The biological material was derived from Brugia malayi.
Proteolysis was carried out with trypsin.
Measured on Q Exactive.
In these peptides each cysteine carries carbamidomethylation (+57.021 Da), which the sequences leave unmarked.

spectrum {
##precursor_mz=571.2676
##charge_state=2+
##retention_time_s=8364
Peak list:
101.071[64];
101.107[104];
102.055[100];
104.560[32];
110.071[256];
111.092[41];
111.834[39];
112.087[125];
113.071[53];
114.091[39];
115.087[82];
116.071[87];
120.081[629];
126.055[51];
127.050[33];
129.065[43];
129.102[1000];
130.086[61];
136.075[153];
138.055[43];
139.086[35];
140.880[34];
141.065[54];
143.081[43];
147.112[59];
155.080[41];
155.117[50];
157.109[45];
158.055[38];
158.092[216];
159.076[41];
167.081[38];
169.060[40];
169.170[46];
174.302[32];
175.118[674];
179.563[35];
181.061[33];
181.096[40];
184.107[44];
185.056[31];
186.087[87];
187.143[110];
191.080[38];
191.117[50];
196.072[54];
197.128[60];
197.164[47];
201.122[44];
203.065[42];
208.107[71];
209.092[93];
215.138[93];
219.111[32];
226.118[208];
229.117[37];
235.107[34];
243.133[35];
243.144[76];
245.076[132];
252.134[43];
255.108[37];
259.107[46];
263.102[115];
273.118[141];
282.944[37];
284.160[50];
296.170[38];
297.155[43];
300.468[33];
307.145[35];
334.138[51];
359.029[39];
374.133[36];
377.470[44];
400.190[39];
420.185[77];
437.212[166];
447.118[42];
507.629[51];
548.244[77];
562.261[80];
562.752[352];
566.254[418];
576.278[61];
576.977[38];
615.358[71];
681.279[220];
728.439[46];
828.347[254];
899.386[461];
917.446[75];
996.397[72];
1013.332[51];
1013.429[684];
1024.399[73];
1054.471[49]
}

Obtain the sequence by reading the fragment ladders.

In neutral form, the 2+ precursor at m/z 571.2676 has a mass of 1140.521 Da.

Reading the y ions from the C-terminus, with water plus a proton (19.018) as the start:
y1 175.118: +156.100 = R
y3 437.212: +262.094 = a mass that would fit D + F, or M + M
y4 566.254: +129.042 = E
y5 681.279: +115.025 = D
y6 828.347: +147.068 = F
y7 899.386: +71.039 = A
y8 1013.429: +114.043 = N
End of the y ladder to MH+: 128.10 = K

b series read N-terminus first; origin at a proton (1.007):
b2 243.144: +242.137 = a mass that would fit E + L/I, or K + N
b? 576.278: +333.134 = a mass that would fit F + W, or M(+15.99) + W

From these steps alone: KNAFDE[gap 262.094]R.

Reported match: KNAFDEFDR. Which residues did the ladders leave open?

262.094: FD, 262.095 by calculation
Peptide mass: 1140.520 Da (calculated).

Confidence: confident
Interpreted peaks: 101.107 [a1] | 102.055 [imm. E] | 112.087 [imm. R-NH3] | 120.081 [imm. F] | 157.109 [y1-H2O] | 158.092 [y1-NH3] | 175.118 [y1] | 186.087 [int NA] | 191.117 [int AF-CO] | 219.111 [int AF] | 226.118 [b2-NH3] | 235.107 [int FD-CO] | 243.144 [b2] | 245.076 [int DE] | 263.102 [int FD] | 273.118 [y2-NH3] | 296.170 [b3-H2O] | 297.155 [b3-NH3] | 334.138 [int AFD] | 420.185 [y3-NH3] | 437.212 [y3] | 548.244 [y4-H2O] | 562.261 [p-H2O 2+] | 562.752 [p-NH3 2+] | 566.254 [y4] | 576.278 [b5] | 681.279 [y5] | 828.347 [y6] | 899.386 [y7] | 996.397 [y8-NH3] | 1013.429 [y8]